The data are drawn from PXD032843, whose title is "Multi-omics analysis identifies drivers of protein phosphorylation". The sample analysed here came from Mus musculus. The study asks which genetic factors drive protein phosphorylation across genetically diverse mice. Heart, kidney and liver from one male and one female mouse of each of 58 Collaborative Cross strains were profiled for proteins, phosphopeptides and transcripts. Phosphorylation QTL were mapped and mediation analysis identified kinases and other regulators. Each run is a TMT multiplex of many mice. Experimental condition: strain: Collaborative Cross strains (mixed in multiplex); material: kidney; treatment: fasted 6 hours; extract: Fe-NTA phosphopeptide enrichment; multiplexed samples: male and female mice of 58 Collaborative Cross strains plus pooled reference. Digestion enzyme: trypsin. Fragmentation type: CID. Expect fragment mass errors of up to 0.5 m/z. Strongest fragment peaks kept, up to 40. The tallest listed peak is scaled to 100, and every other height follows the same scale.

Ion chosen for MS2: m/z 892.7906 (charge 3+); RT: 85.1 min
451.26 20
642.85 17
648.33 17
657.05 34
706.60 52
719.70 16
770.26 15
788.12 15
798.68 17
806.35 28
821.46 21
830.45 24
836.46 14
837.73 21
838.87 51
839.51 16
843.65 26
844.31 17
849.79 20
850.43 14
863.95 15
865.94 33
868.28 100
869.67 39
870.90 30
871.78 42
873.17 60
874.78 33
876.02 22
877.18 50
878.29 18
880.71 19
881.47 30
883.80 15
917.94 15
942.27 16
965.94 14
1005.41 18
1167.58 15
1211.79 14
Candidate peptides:
#1 (tmtpro)-DYPLPDVAHVTM(ox)LSAS(ph)QK(tmtpro), 85%
#2 (tmtpro)-DYPLPDVAHVTM(ox)LS(ph)ASQK(tmtpro), 15%
Modified residues: a TMTpro tag on the N-terminus, oxidation on M12, phosphorylation on S16 and a TMTpro tag on K18 | Chemical formula: C103[13C]14H189N24[15N]4O38PS | Theoretical neutral mass: 2675.3527 Da | Precursor error: -1.0 ppm | Bond coverage: 7 of 17 | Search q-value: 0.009 | Source protein: Cytochrome c oxidase subunit 4 isoform 1, mitochondrial (Cox4i1, P19783) | Location: 43-60 | Species: Mus musculus | Neutral mass: 2675.350 Da | Residues whose order the peaks leave open: D1-L4, P5-D6, V7-H9, T11-M12, L13-A15, S16-Q17
Matched peaks (first sequence): 451.26 [y1] | 836.46 [y12^2] | 942.27 [y14^2] | 1005.41 [b6] | 657.05 [b9^2] | 706.60 [b10^2] | 830.45 [b12^2] | 965.94 [b15^2] | 806.35 [y5-H3PO4] | 1167.58 [y8-H3PO4] | 821.46 [b12-H2O^2]